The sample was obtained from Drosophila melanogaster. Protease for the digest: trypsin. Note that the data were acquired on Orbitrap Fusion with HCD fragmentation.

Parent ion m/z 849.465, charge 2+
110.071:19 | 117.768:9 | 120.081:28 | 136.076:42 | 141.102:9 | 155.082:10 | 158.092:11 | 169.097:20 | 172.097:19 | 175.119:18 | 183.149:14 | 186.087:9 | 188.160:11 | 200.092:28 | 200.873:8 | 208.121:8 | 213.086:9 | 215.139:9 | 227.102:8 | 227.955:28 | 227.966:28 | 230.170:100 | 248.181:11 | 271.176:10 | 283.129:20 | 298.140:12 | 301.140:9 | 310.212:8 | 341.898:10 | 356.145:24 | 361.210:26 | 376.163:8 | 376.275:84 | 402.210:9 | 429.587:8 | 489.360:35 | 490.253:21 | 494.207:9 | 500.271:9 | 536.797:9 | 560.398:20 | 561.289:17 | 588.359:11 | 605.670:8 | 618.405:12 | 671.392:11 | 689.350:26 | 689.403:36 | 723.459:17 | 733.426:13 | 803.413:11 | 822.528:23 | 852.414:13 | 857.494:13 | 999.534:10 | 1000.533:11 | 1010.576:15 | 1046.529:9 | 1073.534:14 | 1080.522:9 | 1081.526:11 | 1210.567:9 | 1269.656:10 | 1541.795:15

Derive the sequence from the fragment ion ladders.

The neutral mass is 1696.915 Da for the 2+ precursor at m/z 849.465.

y ladder (C-terminus first), start = water + proton (19.018):
y1 376.275: +357.257 = K(+229.16)
y2 489.360: +113.085 = L/I
y3 618.405: +129.045 = E
y4 733.426: +115.021 = D
Interval from the last y ion to the full peptide (MH+): 964.50 = an unresolved gap

In the b series, reading runs from the N-terminus and begins at a proton (1.007):
b1 361.210: +360.203 = M with the terminal +229.16
b2 490.253: +129.043 = E
b3 561.289: +71.036 = A
b4 689.350: +128.061 = Q
b5 852.414: +163.064 = Y
b7 1080.522: +228.108 = a gap, perhaps D + L/I, or E + V, or M + P
Mass difference, last b ion to MH+ minus H2O: 599.39 = an unresolved gap

b 852.414 plus y 733.426 differs from the neutral mass plus two protons by 113.09 = L/I

The matching sequence is (tmt)-MEAQYLDELK(tmt), which has a calculated mass of 1696.911 Da. The masses do not tell L from I, so that choice is not read from the ladders.

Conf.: very high, 99%
Explained peaks:
136.08 immonium Y
230.17 whole tag
361.21 b1
376.28 y1
489.36 y2
490.25 b2
561.29 b3
618.41 y3
689.35 b4
733.43 y4
852.41 b5
1080.52 b7
1081.53 b7 M+1